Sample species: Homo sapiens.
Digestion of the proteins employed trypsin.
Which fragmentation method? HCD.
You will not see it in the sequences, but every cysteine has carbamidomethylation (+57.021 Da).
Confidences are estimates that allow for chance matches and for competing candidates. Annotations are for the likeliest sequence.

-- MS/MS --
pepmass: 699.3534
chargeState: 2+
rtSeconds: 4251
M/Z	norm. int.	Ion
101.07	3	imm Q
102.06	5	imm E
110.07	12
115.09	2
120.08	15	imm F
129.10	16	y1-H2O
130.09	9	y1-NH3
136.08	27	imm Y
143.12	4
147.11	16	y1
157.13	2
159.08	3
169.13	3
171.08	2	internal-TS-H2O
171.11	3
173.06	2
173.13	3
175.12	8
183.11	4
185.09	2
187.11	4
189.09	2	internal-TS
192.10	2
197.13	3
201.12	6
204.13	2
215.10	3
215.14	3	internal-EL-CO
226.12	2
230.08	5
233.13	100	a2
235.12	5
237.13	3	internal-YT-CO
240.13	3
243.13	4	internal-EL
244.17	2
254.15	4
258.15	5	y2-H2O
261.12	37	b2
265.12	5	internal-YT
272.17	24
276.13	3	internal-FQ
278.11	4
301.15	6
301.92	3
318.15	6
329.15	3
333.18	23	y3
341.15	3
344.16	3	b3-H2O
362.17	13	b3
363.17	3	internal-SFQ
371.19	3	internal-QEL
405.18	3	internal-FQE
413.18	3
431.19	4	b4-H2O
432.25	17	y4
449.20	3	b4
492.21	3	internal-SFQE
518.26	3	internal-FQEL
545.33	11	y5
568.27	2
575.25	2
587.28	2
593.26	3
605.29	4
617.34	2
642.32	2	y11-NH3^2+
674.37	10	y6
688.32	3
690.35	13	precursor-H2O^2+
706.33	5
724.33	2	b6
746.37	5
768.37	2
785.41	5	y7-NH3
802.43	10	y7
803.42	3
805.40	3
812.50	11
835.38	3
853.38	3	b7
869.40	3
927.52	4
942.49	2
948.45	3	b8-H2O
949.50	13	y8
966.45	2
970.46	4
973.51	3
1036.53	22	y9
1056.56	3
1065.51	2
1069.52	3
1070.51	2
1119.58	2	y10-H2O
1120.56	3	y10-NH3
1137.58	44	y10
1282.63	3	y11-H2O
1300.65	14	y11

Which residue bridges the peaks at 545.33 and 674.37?
For a gap of 129.04, the match is glutamate (E), with residue mass 129.04.

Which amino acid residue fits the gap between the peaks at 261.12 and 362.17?
Difference 101.05, in line with threonine (T) (residue mass 101.05).

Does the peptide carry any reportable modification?
None to report.

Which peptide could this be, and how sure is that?
#1 PYTSFQELVGEK [very high]